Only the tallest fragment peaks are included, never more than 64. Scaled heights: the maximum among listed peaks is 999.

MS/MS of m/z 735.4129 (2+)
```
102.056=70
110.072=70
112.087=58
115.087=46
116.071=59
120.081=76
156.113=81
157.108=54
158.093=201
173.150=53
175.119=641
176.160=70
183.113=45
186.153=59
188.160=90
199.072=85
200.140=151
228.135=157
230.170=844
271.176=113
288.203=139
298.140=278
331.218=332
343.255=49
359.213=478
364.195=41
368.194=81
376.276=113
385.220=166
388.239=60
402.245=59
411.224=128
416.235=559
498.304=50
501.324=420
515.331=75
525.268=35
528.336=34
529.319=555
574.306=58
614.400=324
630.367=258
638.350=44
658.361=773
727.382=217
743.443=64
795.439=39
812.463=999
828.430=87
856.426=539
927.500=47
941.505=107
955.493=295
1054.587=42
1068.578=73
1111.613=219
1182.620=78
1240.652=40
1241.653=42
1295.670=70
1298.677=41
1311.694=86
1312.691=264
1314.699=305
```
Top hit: [TMT6plex]-EGIEW[Trp->Kynurenin]M[Oxidation]VK[TMT6plex]
Match confidence: 55%
Other possibilities: other, probability 45%
Observed mass: 1468.811 Da
Ions assigned: 376.276 y1, 941.505 y5, 1054.587 y6, 1111.613 y7, 359.213 b1, 416.235 b2, 529.319 b3, 658.361 b4, 331.218 a1, 388.239 a2, 501.324 a3, 630.367 a4, 102.056 imm E, 230.170 whole tag

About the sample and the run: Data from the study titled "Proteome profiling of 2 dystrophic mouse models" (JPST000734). The analysed material came from Mus musculus. Sample conditions: strain: C57BL/6 background; material: tibialis anterior muscle; health: mixed: healthy and Duchenne muscular dystrophy models; time: 16 weeks of age; multiplexed genotypes: wild type, mdx, mdx52 (3 mice each); fraction: IEF fraction 28. enzyme=trypsin. Mass spectrometer Q Exactive, fragmentation HCD.